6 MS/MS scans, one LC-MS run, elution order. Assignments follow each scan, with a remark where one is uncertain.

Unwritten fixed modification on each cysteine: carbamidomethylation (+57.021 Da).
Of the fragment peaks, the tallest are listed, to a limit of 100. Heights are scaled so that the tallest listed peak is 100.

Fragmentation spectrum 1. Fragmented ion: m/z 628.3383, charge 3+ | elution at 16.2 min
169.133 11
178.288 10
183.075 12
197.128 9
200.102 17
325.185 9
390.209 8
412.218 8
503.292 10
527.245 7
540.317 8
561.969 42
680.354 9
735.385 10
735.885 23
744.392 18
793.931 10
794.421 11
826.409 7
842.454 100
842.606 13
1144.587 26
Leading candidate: AQPVQSKPQK[+114.0429]VQTSDK (confidence 75%) or AQPVQSKPQKVQTSDK[+114.0429] (confidence 10%)
Protein's organism: Mus musculus
Ions assigned (best match):
m/z 842.454: y14^2
m/z 561.969: y14^3
m/z 1144.587: y9
m/z 735.885: y12-NH3^2
m/z 744.392: y12^2
m/z 200.102: b2
m/z 183.075: b2-NH3
m/z 169.133: internal-PV-CO
m/z 735.385: y12-H2O^2
m/z 793.931: y13^2
m/z 680.354: y11^2
m/z 325.185: internal-QPV
m/z 197.128: internal-PV
m/z 412.218: internal-PVQS

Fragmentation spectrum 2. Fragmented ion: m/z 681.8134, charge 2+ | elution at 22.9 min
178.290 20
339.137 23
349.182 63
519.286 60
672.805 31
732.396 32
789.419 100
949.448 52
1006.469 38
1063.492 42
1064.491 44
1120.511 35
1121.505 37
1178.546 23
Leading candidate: GGAGGGGCGGGVGISSR (confidence 99%)
Molecular formula: C51H87N21O21S
Protein's organism: Mus musculus
Ions assigned:
m/z 789.419: y9
m/z 349.182: y3
m/z 519.286: y5
m/z 949.448: y10
m/z 1064.491: y12 isotope
m/z 1063.492: y12
m/z 1006.469: y11
m/z 1121.505: y13 isotope
m/z 1120.511: y13
m/z 732.396: y8
m/z 672.805: precursor-H2O^2
m/z 339.137: b6-H2O

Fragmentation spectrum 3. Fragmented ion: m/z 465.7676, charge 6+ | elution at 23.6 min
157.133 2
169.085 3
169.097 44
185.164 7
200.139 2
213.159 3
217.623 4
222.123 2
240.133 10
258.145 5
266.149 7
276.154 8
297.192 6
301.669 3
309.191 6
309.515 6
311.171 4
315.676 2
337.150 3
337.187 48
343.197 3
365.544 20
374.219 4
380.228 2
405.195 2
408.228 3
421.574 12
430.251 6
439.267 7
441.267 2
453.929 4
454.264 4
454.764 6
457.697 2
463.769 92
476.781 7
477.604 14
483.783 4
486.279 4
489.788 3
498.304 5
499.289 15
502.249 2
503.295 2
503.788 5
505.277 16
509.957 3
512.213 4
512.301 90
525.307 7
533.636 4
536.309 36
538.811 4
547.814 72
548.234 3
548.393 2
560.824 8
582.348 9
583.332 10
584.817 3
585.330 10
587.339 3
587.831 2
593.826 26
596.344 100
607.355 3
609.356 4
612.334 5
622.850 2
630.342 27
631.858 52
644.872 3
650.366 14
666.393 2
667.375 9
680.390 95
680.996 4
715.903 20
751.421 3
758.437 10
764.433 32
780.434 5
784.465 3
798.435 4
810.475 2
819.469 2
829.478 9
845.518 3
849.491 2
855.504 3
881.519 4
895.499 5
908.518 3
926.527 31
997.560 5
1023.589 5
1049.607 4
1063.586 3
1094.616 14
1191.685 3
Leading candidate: KDVK[+114.0429]KPAAAPAPAPAPAPAPAKPKEEK (confidence 50%) or KDVKK[+114.0429]PAAAPAPAPAPAPAPAKPKEEK (confidence 25%) or K[+114.0429]DVKKPAAAPAPAPAPAPAPAKPKEEK (confidence 20%)
Protein's organism: Mus musculus
Ions assigned (best match):
m/z 596.344: b11^2
m/z 680.390: b13^2
m/z 463.769: y8^2
m/z 512.301: b9^2
m/z 547.814: y10^2
m/z 631.858: y12^2
m/z 337.187: internal-APAP
m/z 169.097: internal-PA
m/z 764.433: b15^2
m/z 926.527: y8
m/z 630.342: y5
m/z 365.544: y10^3
m/z 715.903: y14^2
m/z 505.277: internal-PAPAPA
m/z 499.289: y9^2
m/z 477.604: y14^3
m/z 1094.616: y10
m/z 421.574: y12^3
m/z 583.332: y11^2
m/z 585.330: b4
m/z 758.437: y6
m/z 240.133: internal-PAA
m/z 829.478: y7
m/z 667.375: y13^2
m/z 276.154: y2
m/z 560.824: b10^2
m/z 266.149: internal-PAP
m/z 476.781: b8^2
m/z 454.764: y8-H2O^2
m/z 309.515: y8^3
m/z 430.251: b12^3
m/z 297.192: internal-KPA
m/z 1023.589: b9
m/z 258.145: y2-H2O
m/z 612.334: y5-H2O
m/z 503.788: b9-NH3^2
m/z 997.560: y9
m/z 881.519: b7
m/z 374.219: b10^3
m/z 454.264: b13^3 isotope
m/z 311.171: internal-PAAA
m/z 533.636: y16^3
m/z 486.279: b14^3
m/z 538.811: y10-H2O^2
m/z 453.929: b13^3
m/z 587.339: b11-H2O^2
m/z 644.872: b12^2
m/z 1191.685: b11
m/z 343.197: b3
m/z 751.421: y15^2
m/z 908.518: y8-H2O
m/z 509.957: b15^3
m/z 587.831: b11-NH3^2
m/z 441.267: b7^2
m/z 503.295: b9-H2O^2
m/z 849.491: y25^3
m/z 622.850: y12-H2O^2
m/z 200.139: internal-AK
m/z 405.195: y3
m/z 810.475: b6
m/z 315.676: y5^2

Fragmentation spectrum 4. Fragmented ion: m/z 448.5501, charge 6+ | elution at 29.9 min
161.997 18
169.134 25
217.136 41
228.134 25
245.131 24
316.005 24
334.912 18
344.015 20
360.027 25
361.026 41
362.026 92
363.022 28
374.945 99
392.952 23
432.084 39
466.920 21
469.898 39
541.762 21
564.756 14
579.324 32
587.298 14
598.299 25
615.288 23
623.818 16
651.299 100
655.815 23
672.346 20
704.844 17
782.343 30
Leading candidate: LNYK[+114.0429]PQEEYPDLSKHNNHM[+15.9949]AK (confidence 90%)
Molecular formula: C116H176N34O38S
Protein's organism: Mus musculus
Ions assigned:
m/z 469.898: y12^3
m/z 598.299: y10^2
m/z 228.134: b2
m/z 655.815: y11^2
m/z 541.762: y9^2
m/z 623.818: y11-CH4SO^2

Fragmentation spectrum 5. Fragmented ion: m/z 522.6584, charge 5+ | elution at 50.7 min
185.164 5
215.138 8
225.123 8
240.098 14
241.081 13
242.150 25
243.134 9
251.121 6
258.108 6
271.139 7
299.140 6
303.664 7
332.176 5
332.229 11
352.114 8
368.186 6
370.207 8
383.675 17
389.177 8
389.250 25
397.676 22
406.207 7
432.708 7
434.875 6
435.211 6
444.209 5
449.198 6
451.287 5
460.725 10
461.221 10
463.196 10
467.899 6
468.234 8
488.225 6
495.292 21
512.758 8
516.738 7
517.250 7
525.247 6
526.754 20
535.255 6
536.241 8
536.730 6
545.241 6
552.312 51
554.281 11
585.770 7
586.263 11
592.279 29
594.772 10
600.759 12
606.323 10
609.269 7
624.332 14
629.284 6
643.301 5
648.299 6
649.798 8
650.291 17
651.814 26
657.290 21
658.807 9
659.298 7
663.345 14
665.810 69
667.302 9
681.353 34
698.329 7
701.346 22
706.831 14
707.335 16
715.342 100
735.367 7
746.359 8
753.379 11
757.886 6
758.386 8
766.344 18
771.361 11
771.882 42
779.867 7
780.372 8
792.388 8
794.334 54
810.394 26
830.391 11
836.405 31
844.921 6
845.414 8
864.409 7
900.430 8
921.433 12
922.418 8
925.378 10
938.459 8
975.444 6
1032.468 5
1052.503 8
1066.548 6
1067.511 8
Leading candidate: LQQFFNHHMFVLEQEEYK[+114.0429]K (confidence 90%) or LQQFFNHHMFVLEQEEYKK[+114.0429] (confidence 10%)
Molecular formula: C120H173N31O33S
Ions assigned (best match):
m/z 715.342: b11^2
m/z 665.810: b10^2
m/z 552.312: y3
m/z 771.882: b12^2
m/z 681.353: y4
m/z 836.405: b13^2
m/z 592.279: b9^2
m/z 810.394: y5
m/z 242.150: b2
m/z 389.250: y2
m/z 657.290: b10-NH3^2
m/z 526.754: b8^2
m/z 707.335: b11-NH3^2 isotope
m/z 706.831: b11-NH3^2
m/z 663.345: y4-H2O
m/z 240.098: internal-EQ-H2O
m/z 921.433: y6-NH3
m/z 461.221: y6-NH3^2
m/z 460.725: y6-H2O^2
m/z 243.134: internal-LE
m/z 1052.503: b8
m/z 215.138: internal-LE-CO
m/z 1067.511: y7
m/z 900.430: b14^2
m/z 225.123: b2-NH3
m/z 792.388: y5-H2O
m/z 938.459: y6
m/z 370.207: b3
m/z 406.207: internal-YK[+114.0429]
m/z 698.329: y15^3
m/z 525.247: y7-H2O^2
m/z 258.108: internal-EQ
m/z 332.176: y4-H2O^2
m/z 444.209: b10^3

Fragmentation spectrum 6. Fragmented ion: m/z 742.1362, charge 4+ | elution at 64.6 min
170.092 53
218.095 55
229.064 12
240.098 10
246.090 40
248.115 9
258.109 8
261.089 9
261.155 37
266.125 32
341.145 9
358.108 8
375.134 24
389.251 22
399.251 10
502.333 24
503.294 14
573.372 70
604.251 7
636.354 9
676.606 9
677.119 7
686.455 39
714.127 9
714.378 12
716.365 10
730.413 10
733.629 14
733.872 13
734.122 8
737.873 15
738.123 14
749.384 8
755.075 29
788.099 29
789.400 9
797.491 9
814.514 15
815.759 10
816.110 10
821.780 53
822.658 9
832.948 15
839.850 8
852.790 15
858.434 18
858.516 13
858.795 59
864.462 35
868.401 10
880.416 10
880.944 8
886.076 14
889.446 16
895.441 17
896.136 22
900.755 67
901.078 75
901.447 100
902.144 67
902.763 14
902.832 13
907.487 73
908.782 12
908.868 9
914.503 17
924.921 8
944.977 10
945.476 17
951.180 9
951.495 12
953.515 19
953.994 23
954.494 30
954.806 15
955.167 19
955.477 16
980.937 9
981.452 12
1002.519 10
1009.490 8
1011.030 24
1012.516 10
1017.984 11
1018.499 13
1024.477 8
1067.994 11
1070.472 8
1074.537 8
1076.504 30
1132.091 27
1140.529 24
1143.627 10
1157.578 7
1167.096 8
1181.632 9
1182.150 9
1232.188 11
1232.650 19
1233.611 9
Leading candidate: NMEQTVK[+114.0429]DLQHRLDEAEQLALKGGK (confidence 99%)
Molecular formula: C124H209N39O43S
Ions assigned:
m/z 907.487: y23^3
m/z 573.372: y6
m/z 218.095: a2
m/z 821.780: y21^3
m/z 246.090: b2
m/z 686.455: y7
m/z 261.155: y3
m/z 864.462: y22^3
m/z 266.125: internal-QH
m/z 1076.504: b17^2
m/z 755.075: y19^3
m/z 788.099: y20^3
m/z 1132.091: y19^2
m/z 375.134: b3
m/z 502.333: y5
m/z 1011.030: y18^2
m/z 1140.529: b18^2
m/z 389.251: y4
m/z 953.515: y17^2
m/z 737.873: precursor-NH3^4
m/z 814.514: y8
m/z 832.948: y15^2
m/z 738.123: precursor-NH3^4 isotope
m/z 229.064: b2-NH3
m/z 1232.188: y21^2
m/z 1067.994: b17-NH3^2
m/z 399.251: y8-NH3^2
m/z 240.098: internal-EQ-H2O
m/z 1002.519: y18-NH3^2
m/z 1143.627: y11
m/z 1181.632: y20^2
m/z 797.491: y8-NH3
m/z 951.180: y24^3
m/z 261.089: internal-ME
m/z 258.109: internal-EQ
m/z 358.108: b3-NH3
m/z 604.251: b5

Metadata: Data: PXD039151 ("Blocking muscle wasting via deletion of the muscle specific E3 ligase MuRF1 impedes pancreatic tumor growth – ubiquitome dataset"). Sample source (organism): Mus musculus. Tibialis anterior muscles pooled per group (3-6 mice), proteins extracted and trypsin digested, diGly (K-ε-GG) peptides enriched with the PTMScan Ubiquitin Remnant Motif kit, LC-MS/MS on Orbitrap Fusion Lumos. Recorded for this sample: material: tibialis anterior muscle (pooled); extract: diGly (K-ε-GG) ubiquitin remnant peptide enrichment. The digest was prepared with trypsin. MS/MS on Orbitrap Fusion Lumos, fragmentation by HCD.